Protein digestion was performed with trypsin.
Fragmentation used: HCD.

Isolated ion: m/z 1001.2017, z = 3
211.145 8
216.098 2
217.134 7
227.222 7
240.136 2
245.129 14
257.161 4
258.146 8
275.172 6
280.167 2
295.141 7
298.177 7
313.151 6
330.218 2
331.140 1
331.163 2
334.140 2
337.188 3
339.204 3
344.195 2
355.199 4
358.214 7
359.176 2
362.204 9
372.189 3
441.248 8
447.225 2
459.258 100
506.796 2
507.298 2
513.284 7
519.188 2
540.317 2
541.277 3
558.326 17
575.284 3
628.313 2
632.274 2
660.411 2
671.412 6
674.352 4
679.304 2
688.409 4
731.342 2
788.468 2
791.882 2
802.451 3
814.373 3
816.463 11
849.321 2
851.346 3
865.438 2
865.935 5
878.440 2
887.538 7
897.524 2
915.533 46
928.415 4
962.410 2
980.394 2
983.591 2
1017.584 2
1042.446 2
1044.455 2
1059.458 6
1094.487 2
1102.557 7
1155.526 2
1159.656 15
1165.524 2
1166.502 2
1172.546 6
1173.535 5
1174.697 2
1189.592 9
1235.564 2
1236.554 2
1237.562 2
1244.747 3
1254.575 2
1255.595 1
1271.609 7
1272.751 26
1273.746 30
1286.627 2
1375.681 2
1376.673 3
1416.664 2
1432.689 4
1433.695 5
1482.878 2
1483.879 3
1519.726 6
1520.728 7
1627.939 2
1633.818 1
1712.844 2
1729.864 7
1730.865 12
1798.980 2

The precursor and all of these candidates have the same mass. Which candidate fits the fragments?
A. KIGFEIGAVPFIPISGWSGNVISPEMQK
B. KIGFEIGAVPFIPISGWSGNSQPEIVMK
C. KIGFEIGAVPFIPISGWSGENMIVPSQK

C: KIGFEIGAVPFIPISGWSGENMIVPSQK.

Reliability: secure, 99%
Peak annotations: internal-IP at 211.145, internal-SQ at 216.098, internal-PF-CO at 217.134, internal-PF at 245.129, y_2-H2O at 257.161, y_2-NH3 at 258.146, y_2 at 275.172, internal-PIS-H2O at 280.167, internal-PSQ-H2O at 295.141, internal-PIS at 298.177, internal-PSQ at 313.151, internal-SGW at 331.140, internal-GFE at 334.140, y_3-H2O at 344.195, internal-PISG at 355.199, internal-PFI at 358.214, internal-NMI at 359.176, y_3 at 362.204, y_4-H2O at 441.248, internal-IGFE at 447.225, y_4 at 459.258, b_10^2 at 506.796, y_5-H2O at 540.317, internal-PISGW at 541.277, y_5 at 558.326, internal-PISGWS at 628.313, a_6 at 660.411, y_6 at 671.412, b_6 at 688.409, a_8 at 788.468, y_7 at 802.451, b_8 at 816.463, y_16^2 at 865.438, y_16^2 isotope at 865.935, a_9 at 887.538, b_9-H2O at 897.524, b_9 at 915.533, y_10 at 1102.557, b_11 at 1159.656, y_11 at 1189.592, a_12 at 1244.747, b_12 at 1272.751, b_12 isotope at 1273.746, y_12 at 1375.681, y_12 isotope at 1376.673, y_13 at 1432.689, y_13 isotope at 1433.695, b_14 at 1482.878, y_14 at 1519.726, y_14 isotope at 1520.728, y_16-NH3 at 1712.844, y_16 at 1729.864, y_16 isotope at 1730.865